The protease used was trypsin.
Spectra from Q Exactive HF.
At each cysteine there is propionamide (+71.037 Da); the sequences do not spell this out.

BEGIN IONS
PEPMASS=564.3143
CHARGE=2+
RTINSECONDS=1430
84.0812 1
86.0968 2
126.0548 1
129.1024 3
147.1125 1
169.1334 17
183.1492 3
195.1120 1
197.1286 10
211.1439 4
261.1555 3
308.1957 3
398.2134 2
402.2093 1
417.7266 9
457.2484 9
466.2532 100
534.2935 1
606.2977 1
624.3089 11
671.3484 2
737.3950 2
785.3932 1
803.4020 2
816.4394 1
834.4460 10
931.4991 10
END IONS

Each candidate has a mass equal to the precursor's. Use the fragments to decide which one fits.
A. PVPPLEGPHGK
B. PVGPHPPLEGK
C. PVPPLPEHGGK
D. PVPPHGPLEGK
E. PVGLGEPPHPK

C. Matched b and y ions by option: 8 for A, 4 for B, 10 for C, 7 for D and 4 for E.

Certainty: 0.99
Marked peaks: 84.0812 is K-NH3 immonium, 86.0968 is L/I immonium, 129.1024 is y1-H2O, 147.1125 is y1, 169.1334 is a2, 183.1492 is int. PL-CO, 195.1120 is int. PP, 197.1286 is b2, 211.1439 is int. PL, 261.1555 is y3, 308.1957 is int. PPL, 398.2134 is y4, 417.7266 is y8++, 457.2484 is y9-H2O++, 466.2532 is y9++, 534.2935 is int. PPLPE, 606.2977 is y6-H2O, 624.3089 is y6, 671.3484 is int. PPLPEH, 737.3950 is y7, 816.4394 is y8-H2O, 834.4460 is y8, 931.4991 is y9